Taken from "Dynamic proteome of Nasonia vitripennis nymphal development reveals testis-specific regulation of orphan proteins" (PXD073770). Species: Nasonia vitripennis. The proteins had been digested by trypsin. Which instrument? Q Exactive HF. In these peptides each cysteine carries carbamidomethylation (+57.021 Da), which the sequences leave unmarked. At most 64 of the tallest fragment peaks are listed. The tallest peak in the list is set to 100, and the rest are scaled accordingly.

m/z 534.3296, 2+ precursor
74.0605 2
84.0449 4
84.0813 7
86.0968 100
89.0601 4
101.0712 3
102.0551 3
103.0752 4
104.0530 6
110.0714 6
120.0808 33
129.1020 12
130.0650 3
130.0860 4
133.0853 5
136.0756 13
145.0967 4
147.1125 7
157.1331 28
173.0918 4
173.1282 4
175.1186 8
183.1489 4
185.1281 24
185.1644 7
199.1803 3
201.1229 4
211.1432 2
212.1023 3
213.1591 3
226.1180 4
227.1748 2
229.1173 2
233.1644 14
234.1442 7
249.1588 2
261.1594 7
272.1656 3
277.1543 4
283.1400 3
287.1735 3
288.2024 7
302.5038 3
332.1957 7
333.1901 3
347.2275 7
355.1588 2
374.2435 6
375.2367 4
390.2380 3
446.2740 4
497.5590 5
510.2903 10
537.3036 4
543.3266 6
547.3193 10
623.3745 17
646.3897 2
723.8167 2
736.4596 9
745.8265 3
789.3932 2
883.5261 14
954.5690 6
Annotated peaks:
- immonium K-NH3, 84.08
- immonium L/I, 86.10
- immonium F, 120.08
- y1-H2O+, 129.10
- y1-NH3+, 130.09
- immonium Y, 136.08
- y1+, 147.11
- a2+, 157.13
- LS-CO internal, 173.13
- b2+, 185.13
- IL-CO internal, 199.18
- LS internal, 201.12
- IL internal, 227.17
- FI-CO internal, 233.16
- y2+, 234.14
- LY-CO internal, 249.16
- FI internal, 261.16
- LY internal, 277.15
- b3+, 332.20
- y3+, 347.23
- FIL internal, 374.24
- ILY internal, 390.24
- y4+, 510.29
- FILY internal, 537.30
- y5+, 623.37
- y6+, 736.46
- y7+, 883.53
- y8+, 954.57
Match: IAFILYLSK
Conf.: 99%
Modifications: none; Calculated mass: 1066.6427 Da; Protein's organism: Nasonia vitripennis; Neutral mass: 1066.645 Da
Probably mixed in: ATPQEIAAATVTALSR, 3+, precursor 533.96. Ions: b2+ 173.09, y1+ 175.12, y3+ 375.24, y4+ 446.27, y5+ 547.32, y6+ 646.39